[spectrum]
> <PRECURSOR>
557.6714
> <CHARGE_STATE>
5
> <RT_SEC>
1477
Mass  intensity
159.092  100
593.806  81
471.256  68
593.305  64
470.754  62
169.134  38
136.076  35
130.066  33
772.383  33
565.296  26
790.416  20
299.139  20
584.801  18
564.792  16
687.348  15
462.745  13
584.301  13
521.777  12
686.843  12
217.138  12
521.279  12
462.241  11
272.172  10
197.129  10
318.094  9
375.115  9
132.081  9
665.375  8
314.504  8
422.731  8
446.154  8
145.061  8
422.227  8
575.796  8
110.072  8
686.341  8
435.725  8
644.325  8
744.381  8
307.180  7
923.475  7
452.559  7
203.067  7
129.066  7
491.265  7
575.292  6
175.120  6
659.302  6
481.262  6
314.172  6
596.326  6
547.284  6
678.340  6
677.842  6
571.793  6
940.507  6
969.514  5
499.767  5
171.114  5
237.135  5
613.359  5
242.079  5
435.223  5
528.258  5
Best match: LMVHYQPVAGSDDWGSTPTEQGRPR
Confidence: near certain
Calculated mass: 2783.3086 Da
Precursor error: +4.3 ppm
Intensity explained: 78%
Backbone bonds with an ion: 13 of 24
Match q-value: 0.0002
Protein match: Triacylglycerol hydrolase DDHD2 (DDHD2, O94830)
Organism: Homo sapiens
Observed mass: 2783.321 Da
Order not fixed by the main ion series: L1-H4, V8-D13, T19-E20, Q21-R23
Annotated peaks: 159.092 immonium W; 593.806 y11++ 13C; 471.256 y8++ 13C; 593.305 y11++; 470.754 y8++; 169.134 int PV-CO; 136.076 immonium Y; 772.383 b6; 584.801 y11-H2O++ 13C; 564.792 y10++; 687.348 y12++ 13C2; 462.745 y8-NH3++ 13C; 584.301 y11-H2O++; 521.777 y9++ 13C; 686.843 y12++ 13C; 217.138 a2; 521.279 y9++; 462.241 y8-NH3++; 272.172 y2; 197.129 int PV; 318.094 int SDD; 375.115 int GSDD; 422.731 y7++ 13C; 145.061 int GS; 422.227 y7++; 110.072 immonium H; 686.341 y12++; 644.325 b5; 307.180 y5++; 923.475 y8-NH3; 203.067 int SD; 129.066 int AG; 175.120 y1; 481.262 b4; 314.172 y8+++; 596.326 y5-NH3; 940.507 y8; 171.114 int VA; 237.135 int VH; 613.359 y5; 435.223 b7++; 528.258 int VHYQ

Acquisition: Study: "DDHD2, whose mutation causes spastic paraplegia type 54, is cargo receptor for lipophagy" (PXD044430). The sample is from Homo sapiens. Sample conditions: strain: 293T; material: cell lysate; genotype: FLAG-DDHD2 overexpression; treatment: oleic acid; extract: anti-FLAG immunoprecipitation. Digested with trypsin. How were the spectra acquired? On Orbitrap Fusion Lumos, using HCD.